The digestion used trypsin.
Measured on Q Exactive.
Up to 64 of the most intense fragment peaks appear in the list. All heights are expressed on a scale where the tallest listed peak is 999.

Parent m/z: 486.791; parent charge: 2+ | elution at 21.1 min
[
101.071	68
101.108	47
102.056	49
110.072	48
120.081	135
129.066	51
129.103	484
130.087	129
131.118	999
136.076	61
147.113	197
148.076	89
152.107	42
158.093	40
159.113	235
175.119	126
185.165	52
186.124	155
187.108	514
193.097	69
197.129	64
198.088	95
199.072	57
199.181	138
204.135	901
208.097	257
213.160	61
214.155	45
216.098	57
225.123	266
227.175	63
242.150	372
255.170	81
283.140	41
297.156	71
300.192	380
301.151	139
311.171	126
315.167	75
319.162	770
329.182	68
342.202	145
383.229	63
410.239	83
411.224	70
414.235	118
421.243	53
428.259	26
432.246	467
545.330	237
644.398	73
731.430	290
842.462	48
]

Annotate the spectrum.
{"147.113": "y(1) +K", "204.135": "y(2) +G", "319.162": "y(3) +N[+0.9840]", "432.246": "y(4) +I", "545.330": "y(5) +I", "644.398": "y(6) +V", "731.430": "y(7) +S", "242.150": "b(2) +LQ", "329.182": "b(3) +S", "129.103": "y(1)-H2O", "130.087": "y(1)-NH3", "186.124": "y(2)-H2O", "187.108": "y(2)-NH3", "301.151": "y(3)-H2O", "414.235": "y(4)-H2O", "842.462": "y(8)-NH3", "421.243": "y(8)-H2O++", "225.123": "b(2)-NH3", "311.171": "b(3)-H2O", "410.239": "b(4)-H2O", "411.224": "b(4)-NH3", "214.155": "a(2)", "185.165": "int VI-CO", "198.088": "int QS-H2O", "199.181": "int II-CO", "213.160": "int VI", "216.098": "int QS", "227.175": "int II", "297.156": "int QSV-H2O", "300.192": "int SVI", "315.167": "int QSV", "342.202": "int IIN[+0.9840]", "101.071": "Imm-Q", "101.108": "Imm-K"}

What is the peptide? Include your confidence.
- LQSVIIN[+0.9840]GK	very high